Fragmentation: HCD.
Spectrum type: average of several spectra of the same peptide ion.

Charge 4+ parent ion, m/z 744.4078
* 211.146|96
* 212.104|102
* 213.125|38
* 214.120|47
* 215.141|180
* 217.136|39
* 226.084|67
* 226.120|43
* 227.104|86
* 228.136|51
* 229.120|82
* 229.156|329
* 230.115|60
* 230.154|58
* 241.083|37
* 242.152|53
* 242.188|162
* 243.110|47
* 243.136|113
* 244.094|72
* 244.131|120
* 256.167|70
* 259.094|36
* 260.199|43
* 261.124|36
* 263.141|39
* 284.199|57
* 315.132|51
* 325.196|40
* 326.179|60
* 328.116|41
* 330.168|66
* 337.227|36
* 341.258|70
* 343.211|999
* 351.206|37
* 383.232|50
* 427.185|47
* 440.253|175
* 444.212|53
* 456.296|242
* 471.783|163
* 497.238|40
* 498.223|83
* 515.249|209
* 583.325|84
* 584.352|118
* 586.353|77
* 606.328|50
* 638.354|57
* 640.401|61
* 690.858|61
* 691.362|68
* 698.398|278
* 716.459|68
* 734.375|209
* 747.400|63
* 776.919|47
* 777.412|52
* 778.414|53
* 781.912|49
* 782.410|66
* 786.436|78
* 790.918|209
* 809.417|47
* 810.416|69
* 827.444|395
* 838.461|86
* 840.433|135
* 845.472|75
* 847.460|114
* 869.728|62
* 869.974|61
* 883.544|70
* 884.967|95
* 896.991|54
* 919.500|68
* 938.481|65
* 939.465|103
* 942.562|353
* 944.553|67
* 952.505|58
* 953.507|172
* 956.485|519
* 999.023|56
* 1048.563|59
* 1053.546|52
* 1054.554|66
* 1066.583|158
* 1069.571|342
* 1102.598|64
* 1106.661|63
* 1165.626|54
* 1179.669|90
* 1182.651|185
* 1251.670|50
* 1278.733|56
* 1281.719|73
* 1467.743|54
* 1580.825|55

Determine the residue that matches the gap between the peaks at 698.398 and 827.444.
The residue mass of glutamate (E) is 129.043, which matches the gap of 129.046.

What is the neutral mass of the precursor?
The calculation (m/z − 1.00728) × 4 returns 2973.602 Da.

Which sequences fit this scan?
{"SLENAPDDVKLAVDLIVLLEENQIPAR": "99%"}

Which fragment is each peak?
211.146 = internal IP; 215.141 = internal LE-CO; 226.084 = internal EN-H2O; 229.120 = internal DL; 241.083 = internal EE-H2O; 242.152 = internal QI; 242.188 = internal KL; 243.110 = internal NQ; 243.136 = internal LE; 244.094 = internal EN; 259.094 = internal EE; 284.199 = internal LAV; 315.132 = internal ENA; 325.196 = y3-H2O; 328.116 = internal PDD; 330.168 = b3; 341.258 = internal VKL; 343.211 = y3; 427.185 = b4-NH3; 444.212 = b4; 456.296 = y4; 497.238 = b5-H2O; 498.223 = b5-NH3; 515.249 = b5; 584.352 = y5; 698.398 = y6; 734.375 = b14²⁺; 781.912 = b15-H2O²⁺; 782.410 = b15-NH3²⁺; 790.918 = b15²⁺; 810.416 = y7-NH3; 827.444 = y7; 838.461 = b16-H2O²⁺; 847.460 = b16²⁺; 896.991 = b17²⁺; 938.481 = y8-H2O; 939.465 = y8-NH3; 956.485 = y8; 1069.571 = y9; 1165.626 = y10-NH3; 1182.651 = y10; 1251.670 = b23-NH3²⁺; 1281.719 = y11; 1467.743 = b14; 1580.825 = b15

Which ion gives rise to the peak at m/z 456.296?
At m/z 456.296: y4, corresponding to the last 4 residues (IPAR), charge 1+.

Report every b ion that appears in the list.
b3, b4, b5, b14, b15, b16 and b17.